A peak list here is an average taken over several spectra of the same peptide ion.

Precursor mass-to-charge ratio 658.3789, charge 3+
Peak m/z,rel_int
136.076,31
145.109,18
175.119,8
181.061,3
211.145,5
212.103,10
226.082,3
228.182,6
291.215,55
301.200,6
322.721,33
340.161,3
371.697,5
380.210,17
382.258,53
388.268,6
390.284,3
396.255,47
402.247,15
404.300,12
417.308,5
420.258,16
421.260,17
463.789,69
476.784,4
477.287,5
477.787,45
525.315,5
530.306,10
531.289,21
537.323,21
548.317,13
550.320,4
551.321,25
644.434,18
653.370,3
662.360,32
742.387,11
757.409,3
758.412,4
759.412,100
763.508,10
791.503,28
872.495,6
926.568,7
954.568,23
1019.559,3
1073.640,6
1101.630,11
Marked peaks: 291.215: y1+ +K(itraq4); 420.258: y2+ +E; 548.317: y3+ +Q; 662.360: y4+ +N; 759.412: y5+ +P; 380.210: y5++; 872.495: y6+ +L; 1019.559: y7+ +F; 417.308: b1+ +(itraq4)-K(itraq4); 644.434: b3+ +IN; 322.721: b3++; 791.503: b4+ +F; 396.255: b4++; 954.568: b5+ +Y; 477.787: b5++; 1101.630: b6+ +F; 551.321: b6++; 402.247: y2-H2O+; 530.306: y3-H2O+; 531.289: y3-NH3+; 742.387: y5-NH3+; 371.697: y5-NH3++; 763.508: a4+; 926.568: a5+; 1073.640: a6+; 211.145: internal LP; 212.103: internal PN; 340.161: internal PNQ; 136.076: immonium Y; 145.109: tag ion
Match: (itraq4)-K(itraq4)INFYFLPNQEK(itraq4)
Conf.: 99%
Modified residues: an iTRAQ 4-plex tag on the N-terminus, an iTRAQ 4-plex tag on K1 and an iTRAQ 4-plex tag on K12 | Intensity explained: 73% | Backbone bonds with an ion: 10 of 11

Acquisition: The sample under study is from Plasmodium falciparum. Acquired with HCD fragmentation.